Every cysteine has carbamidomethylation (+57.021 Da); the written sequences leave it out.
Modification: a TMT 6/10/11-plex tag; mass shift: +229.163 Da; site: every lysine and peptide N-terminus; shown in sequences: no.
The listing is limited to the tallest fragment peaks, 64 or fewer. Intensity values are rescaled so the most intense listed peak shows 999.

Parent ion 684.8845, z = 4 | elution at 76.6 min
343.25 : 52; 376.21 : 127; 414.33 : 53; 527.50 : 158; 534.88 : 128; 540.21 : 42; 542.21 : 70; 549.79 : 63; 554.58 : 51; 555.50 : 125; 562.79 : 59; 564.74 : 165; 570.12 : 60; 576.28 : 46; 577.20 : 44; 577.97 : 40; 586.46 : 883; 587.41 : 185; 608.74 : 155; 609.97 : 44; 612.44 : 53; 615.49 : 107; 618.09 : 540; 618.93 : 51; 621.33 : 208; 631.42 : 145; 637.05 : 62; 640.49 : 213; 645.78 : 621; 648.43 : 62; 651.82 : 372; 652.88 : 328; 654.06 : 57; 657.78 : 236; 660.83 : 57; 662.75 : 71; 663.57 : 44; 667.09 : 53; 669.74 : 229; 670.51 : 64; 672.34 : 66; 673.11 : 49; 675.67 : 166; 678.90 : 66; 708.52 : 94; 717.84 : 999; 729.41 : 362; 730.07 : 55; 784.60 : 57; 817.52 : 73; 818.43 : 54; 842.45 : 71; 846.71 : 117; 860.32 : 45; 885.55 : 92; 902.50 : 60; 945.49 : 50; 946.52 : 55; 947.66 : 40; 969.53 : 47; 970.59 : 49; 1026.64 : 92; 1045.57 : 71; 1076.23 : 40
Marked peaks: 376.21 (y1 +K); 586.46 (y3 +PL); 784.60 (y5 +VV); 885.55 (y6 +T); 1045.57 (y7 +C); 640.49 (y9^2 +PH); 729.41 (b9^2); 846.71 (b11^2 +PH); 564.74 (b11^3); 618.09 (b12^3 +C); 651.82 (b13^3 +T); 1076.23 (b15^2 +VV); 717.84 (b15^3); 631.42 (y9-H2O^2); 1026.64 (b14^2 or a6); 587.41 (y3 iso1)
Likeliest peptide: GKPEIACENPHCTVVPLK - 0.99
PTMs: only the fixed ones
Molecular formula: C112[13C]12H205N28[15N]3O33S2
Calculated mass: 2735.5071 Da
Share of listed intensity explained: 50%
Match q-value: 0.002
Organism: Homo sapiens
Observed mass: 2735.509 Da

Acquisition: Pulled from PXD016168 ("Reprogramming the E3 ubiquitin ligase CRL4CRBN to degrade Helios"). The origin of the sample is Homo sapiens. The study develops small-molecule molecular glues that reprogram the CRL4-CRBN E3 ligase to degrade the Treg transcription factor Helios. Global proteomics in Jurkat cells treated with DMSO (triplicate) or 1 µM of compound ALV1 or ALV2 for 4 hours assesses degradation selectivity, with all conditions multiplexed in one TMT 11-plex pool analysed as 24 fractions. Experimental condition: run type: fraction series; strain: Jurkat; material: cells; health: T-cell acute lymphoblastic leukemia cell line; time: 4 hours; tmt channels: vehicle (DMSO) x3, ALV1 1 µM, ALV2 1 µM; fraction: 9. Digestion protease: trypsin. Spectra were recorded on Orbitrap Fusion Lumos using CID fragmentation. The fragment scans are low resolution (about ±0.5 m/z).